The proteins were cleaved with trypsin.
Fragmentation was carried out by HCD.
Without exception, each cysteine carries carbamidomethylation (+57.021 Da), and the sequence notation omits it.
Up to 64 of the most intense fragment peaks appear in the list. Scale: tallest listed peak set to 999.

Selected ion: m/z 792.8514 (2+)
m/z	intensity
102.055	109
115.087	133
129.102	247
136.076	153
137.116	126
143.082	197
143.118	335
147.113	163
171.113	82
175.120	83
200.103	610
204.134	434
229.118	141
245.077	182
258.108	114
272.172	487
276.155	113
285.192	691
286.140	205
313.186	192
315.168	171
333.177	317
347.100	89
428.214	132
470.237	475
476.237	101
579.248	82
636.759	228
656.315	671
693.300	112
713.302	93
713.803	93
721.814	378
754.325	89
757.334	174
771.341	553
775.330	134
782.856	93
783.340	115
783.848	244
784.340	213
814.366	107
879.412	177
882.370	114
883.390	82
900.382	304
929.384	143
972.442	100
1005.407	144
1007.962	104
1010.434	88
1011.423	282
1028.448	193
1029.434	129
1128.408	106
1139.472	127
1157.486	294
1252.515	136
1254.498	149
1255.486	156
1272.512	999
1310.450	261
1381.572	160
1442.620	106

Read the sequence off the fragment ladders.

From precursor m/z 792.8514 and charge 2+, the neutral mass comes to 1583.688 Da.

y ions read from the C-terminal end; the starting point is water plus a proton (19.018):
y1 147.113: +128.095 = K
y2 204.134: +57.021 = G
y3 333.177: +129.043 = E
y4 470.237: +137.060 = H
y5 656.315: +186.078 = W
y6 771.341: +115.026 = tentatively D
y7 900.382: +129.041 = E
y8 1028.448: +128.066 = Q
y9 1157.486: +129.038 = E
y10 1272.512: +115.026 = D
y12 1442.620: +170.108 = a gap, perhaps A + V, or G + L/I
Whole peptide (MH+) minus the last y ion: 142.08 = tentatively A + A

b series read N-terminus first; origin at a proton (1.007):
b2 143.082: +142.075 = tentatively A + A
b3 200.103: +57.021 = G
b4 313.186: +113.083 = L/I
b5 428.214: +115.028 = D
b 814.366: +386.152 = an unresolved gap
b 929.384: +115.018 = tentatively D
b 1252.515: +323.131 = a gap, perhaps H + W
b 1381.572: +129.057 = E
From: last b ion; to: whole peptide (MH+ - H2O); difference: 185.11 = a gap, perhaps G + K

Combined: [142.075]GLDEQE[115.018]WHEGK. These steps give only the mass of each gap. Read L as L or I.

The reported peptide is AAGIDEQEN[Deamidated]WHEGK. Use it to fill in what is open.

142.075 Da is AA, whose residues add up to 142.074.
115.018 Da is N[Deamidated], whose residues add up to 115.027.
Peptide mass: 1583.685 Da (calculated).

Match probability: 99%
Matched peaks: imm. E = 102.055 | a2 = 115.087 | y1-H2O = 129.102 | b2 = 143.082 | GI-CO internal = 143.118 | y1 = 147.113 | GI internal = 171.113 | b3 = 200.103 | y2 = 204.134 | ID internal = 229.118 | DE internal = 245.077 | EQ internal = 258.108 | a4 = 285.192 | GID internal = 286.140 | b4 = 313.186 | y3-H2O = 315.168 | y3 = 333.177 | b5 = 428.214 | y4 = 470.237 | y9++ = 579.248 | y10++ = 636.759 | y5 = 656.315 | y11++ = 693.300 | y12-NH3++ = 713.302 | y12-NH3++ isotope = 713.803 | y12++ = 721.814 | y13++ = 757.334 | y6 = 771.341 | precursor-H2O++ = 783.848 | precursor-NH3++ = 784.340 | b8 = 814.366 | y7-H2O = 882.370 | y7 = 900.382 | b9 = 929.384 | y8-H2O = 1010.434 | y8-NH3 = 1011.423 | y8 = 1028.448 | y9-H2O = 1139.472 | y9 = 1157.486 | b11 = 1252.515 | y10-H2O = 1254.498 | y10-NH3 = 1255.486 | y10 = 1272.512 | b12 = 1381.572 | y12 = 1442.620